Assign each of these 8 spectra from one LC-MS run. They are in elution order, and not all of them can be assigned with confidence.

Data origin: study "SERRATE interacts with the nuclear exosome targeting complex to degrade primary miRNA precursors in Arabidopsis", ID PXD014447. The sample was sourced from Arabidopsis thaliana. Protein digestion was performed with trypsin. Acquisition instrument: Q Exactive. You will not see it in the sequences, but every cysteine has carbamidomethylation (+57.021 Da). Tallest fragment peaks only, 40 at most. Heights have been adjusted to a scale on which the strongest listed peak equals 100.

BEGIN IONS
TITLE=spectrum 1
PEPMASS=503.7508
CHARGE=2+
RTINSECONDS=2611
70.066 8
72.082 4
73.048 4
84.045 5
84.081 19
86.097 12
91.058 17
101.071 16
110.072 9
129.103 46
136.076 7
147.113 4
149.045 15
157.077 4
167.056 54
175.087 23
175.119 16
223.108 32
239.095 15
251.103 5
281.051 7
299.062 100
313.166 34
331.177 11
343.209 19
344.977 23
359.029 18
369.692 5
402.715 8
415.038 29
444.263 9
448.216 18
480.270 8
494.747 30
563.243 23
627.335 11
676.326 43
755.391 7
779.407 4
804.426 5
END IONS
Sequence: SYQFHPAR picked at isotope +1 - 0.85
Formula: C46H64N14O12
Matched intensity: 20%
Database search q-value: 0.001
Identified fragments: 223.108 -> a2+; 343.209 -> y3+; 101.071 -> Q immonium; 175.119 -> y1+; 627.335 -> y5+; 110.072 -> H immonium; 480.270 -> y4+; 70.066 -> P immonium; 755.391 -> y6+; 136.076 -> Y immonium; 84.045 -> Q-NH3 immonium; 251.103 -> b2+; 369.692 -> y6-NH3++

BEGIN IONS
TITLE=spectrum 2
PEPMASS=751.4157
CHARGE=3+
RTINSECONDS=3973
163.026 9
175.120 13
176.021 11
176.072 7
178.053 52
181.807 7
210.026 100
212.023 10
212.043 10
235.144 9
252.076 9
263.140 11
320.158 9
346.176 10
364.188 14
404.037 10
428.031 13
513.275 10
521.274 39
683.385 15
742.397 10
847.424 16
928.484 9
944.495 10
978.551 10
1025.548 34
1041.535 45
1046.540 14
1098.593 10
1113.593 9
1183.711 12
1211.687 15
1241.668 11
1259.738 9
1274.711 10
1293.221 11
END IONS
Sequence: GRPKAPQVYTIPPPKEQM(+15.99)AK - 0.35
Identified fragments: 1041.535 -> y9+; 521.274 -> y9++; 847.424 -> y7+; 1211.687 -> b11+; 364.188 -> int. VYT; 944.495 -> y8+; 346.176 -> int. VYT-H2O; 1098.593 -> b10+

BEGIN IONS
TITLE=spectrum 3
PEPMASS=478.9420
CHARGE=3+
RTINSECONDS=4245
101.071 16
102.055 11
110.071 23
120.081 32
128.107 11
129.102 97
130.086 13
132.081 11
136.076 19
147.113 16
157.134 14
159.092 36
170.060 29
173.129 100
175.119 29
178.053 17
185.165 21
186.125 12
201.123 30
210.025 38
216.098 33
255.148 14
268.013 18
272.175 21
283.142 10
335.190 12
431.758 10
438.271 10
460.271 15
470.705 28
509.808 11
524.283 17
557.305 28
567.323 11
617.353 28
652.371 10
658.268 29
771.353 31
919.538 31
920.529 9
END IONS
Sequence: TVTNVGPIKSVYR picked at isotope +1 - 0.98
Formula: C64H108N18O19
Matched intensity: 32%
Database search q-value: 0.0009
Identified fragments: 173.129 -> a2+; 919.538 -> y8+; 201.123 -> b2+; 175.119 -> y1+; 617.353 -> y11++; 136.076 -> Y immonium; 524.283 -> y4+; 460.271 -> y8++; 509.808 -> y9++; 431.758 -> y7++; 652.371 -> y5+

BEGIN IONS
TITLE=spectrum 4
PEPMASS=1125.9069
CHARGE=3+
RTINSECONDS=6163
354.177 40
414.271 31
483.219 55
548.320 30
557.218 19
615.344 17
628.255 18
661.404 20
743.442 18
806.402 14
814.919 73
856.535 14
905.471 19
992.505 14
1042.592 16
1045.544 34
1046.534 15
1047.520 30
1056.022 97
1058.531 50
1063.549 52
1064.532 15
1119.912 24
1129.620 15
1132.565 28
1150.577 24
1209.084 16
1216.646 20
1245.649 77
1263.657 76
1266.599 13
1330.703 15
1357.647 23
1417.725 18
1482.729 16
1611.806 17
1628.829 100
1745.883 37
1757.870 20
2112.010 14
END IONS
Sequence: SLPLHIEDSASLPQQEPNSNSSGEIKSNPLGK picked at isotope +2 - 0.99
Formula: C143H233N41O53
Matched intensity: 86%
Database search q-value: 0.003
Taxon: Arabidopsis thaliana
Identified fragments: 1628.829 -> y16+; 1056.022 -> y20++; 1245.649 -> b12-H2O+; 1263.657 -> b12+; 814.919 -> y16++; 483.219 -> int. PQQE; 1063.549 -> b10+; 1058.531 -> y30+++; 354.177 -> int. PQQ; 1745.883 -> b16+; 1045.544 -> b10-H2O+; 414.271 -> y4+; 548.320 -> b5+; 1047.520 -> y20-NH3++; 1132.565 -> b11-H2O+; 1150.577 -> b11+; 1757.870 -> y17+; 1216.646 -> y12+; 661.404 -> b6+; 905.471 -> b8+; 743.442 -> y7+; 1417.725 -> y14+; 615.344 -> y6+; 1611.806 -> y16-NH3+; 1042.592 -> y10+; 1330.703 -> y13+; 1129.620 -> y11+; 992.505 -> b9+; 806.402 -> y16-NH3++; 856.535 -> y8+

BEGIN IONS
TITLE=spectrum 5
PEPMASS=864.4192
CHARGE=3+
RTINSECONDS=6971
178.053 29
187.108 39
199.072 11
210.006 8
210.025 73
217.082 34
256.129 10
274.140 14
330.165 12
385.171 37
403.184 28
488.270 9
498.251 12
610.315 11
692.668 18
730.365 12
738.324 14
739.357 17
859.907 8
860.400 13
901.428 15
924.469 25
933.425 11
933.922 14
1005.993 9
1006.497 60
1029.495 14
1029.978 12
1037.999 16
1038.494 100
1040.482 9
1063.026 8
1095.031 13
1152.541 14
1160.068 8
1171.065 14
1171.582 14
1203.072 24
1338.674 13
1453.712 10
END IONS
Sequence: SVSELPIM(+15.99)HQDWLN(+0.98)GKEFKCR - 0.95
Formula: C113H175N31O35S2
Matched intensity: 67%
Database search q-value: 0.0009
Identified fragments: 1038.494 -> y16++; 1006.497 -> y16-CH4SO++; 187.108 -> b2+; 385.171 -> b4-H2O+; 217.082 -> int. SE; 403.184 -> b4+; 924.469 -> y7+; 1203.072 -> y19++; 739.357 -> y5+; 901.428 -> y14-CH4SO++; 1029.495 -> y16-H2O++; 274.140 -> b3+; 738.324 -> int. PIM(+15.99)HQD; 933.922 -> y14++ iso1; 1095.031 -> y17++; 1338.674 -> y10+; 1029.978 -> y16-NH3++; 498.251 -> b5-H2O+; 330.165 -> int. SEL; 610.315 -> y4+; 199.072 -> int. SE-H2O; 933.425 -> y14++; 256.129 -> b3-H2O+; 859.907 -> y13++

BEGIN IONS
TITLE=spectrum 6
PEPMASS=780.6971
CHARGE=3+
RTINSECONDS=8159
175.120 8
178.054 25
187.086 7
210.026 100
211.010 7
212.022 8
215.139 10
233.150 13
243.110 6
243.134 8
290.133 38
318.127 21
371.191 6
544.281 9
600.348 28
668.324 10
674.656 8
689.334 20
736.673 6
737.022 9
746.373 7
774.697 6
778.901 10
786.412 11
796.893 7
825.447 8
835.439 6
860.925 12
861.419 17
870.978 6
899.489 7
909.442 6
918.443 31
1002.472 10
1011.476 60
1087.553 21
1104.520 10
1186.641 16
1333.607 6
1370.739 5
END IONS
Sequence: MWWDQKEFRDLDAEQWR picked at isotope +1 - 0.99
Formula: C106H147N29O30S
Matched intensity: 42%
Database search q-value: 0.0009
Identified fragments: 1011.476 -> y15++; 290.133 -> a2+; 918.443 -> y14++; 318.127 -> b2+; 689.334 -> y5+; 861.419 -> y13++ iso1; 860.925 -> y13++; 668.324 -> y10++; 1104.520 -> y16++; 1002.472 -> y15-H2O++; 175.120 -> y1+; 674.656 -> y15+++; 796.893 -> y12++; 909.442 -> y14-H2O++

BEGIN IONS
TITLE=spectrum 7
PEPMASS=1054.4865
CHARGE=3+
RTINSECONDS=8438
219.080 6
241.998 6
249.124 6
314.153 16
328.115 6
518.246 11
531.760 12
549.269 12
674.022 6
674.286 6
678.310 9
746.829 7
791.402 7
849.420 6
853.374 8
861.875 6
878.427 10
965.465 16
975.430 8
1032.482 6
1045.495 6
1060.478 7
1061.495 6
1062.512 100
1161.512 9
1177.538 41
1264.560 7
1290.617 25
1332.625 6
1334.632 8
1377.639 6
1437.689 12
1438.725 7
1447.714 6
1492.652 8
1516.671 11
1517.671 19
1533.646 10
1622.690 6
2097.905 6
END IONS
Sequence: MSLWYEHLGM(+15.99)LDETFLDPSSLECIEK picked at isotope +2 - 0.90 or MSLWYEH(+15.99)LGMLDETFLDPSSLECIEK picked at isotope +2 - 0.05
Formula: C140H211N31O46S3
Matched intensity: 72%
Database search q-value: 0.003
Identified fragments under the best match: 1062.512 -> y9+; 1177.538 -> y10+; 1290.617 -> y11+; 965.465 -> y8+; 314.153 -> b3-H2O+; 549.269 -> y4+; 531.760 -> y9++; 1437.689 -> y12+; 518.246 -> b4+; 878.427 -> y7+; 678.310 -> y5+; 1492.652 -> b12+; 746.829 -> b12++; 791.402 -> y6+; 1060.478 -> b8+; 1264.560 -> b10+; 1032.482 -> precursor-CH4SO+++; 1045.495 -> y9-NH3+; 1377.639 -> b11+; 2097.905 -> b17+; 219.080 -> b2+; 861.875 -> b14++; 249.124 -> int. TF

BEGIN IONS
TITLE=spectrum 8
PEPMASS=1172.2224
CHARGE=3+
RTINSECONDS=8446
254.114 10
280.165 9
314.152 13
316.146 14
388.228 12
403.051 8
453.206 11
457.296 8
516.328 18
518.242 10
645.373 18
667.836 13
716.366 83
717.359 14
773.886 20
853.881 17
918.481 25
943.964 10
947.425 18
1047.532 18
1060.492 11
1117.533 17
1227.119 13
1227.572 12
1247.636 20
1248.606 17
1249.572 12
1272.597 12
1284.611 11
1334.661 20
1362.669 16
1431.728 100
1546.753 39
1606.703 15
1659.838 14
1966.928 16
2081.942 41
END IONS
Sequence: MSLWYEHLGMLDETFLDPSSLECIEKVNR picked at isotope +2 - 0.99
Formula: C155H238N38O49S3
Matched intensity: 74%
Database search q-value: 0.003
Identified fragments: 1431.728 -> y12+; 716.366 -> y12++; 2081.942 -> b17+; 1546.753 -> y13+; 918.481 -> y7+; 1334.661 -> y11+; 773.886 -> y13++; 1247.636 -> y10+; 516.328 -> y4+; 947.425 -> b7+; 645.373 -> y5+; 1047.532 -> y8+; 1117.533 -> b9+; 853.881 -> b14++; 1966.928 -> b16+; 1659.838 -> y14+; 667.836 -> y11++; 314.152 -> b3-H2O+; 388.228 -> y3+; 1060.492 -> b8+; 518.242 -> b4+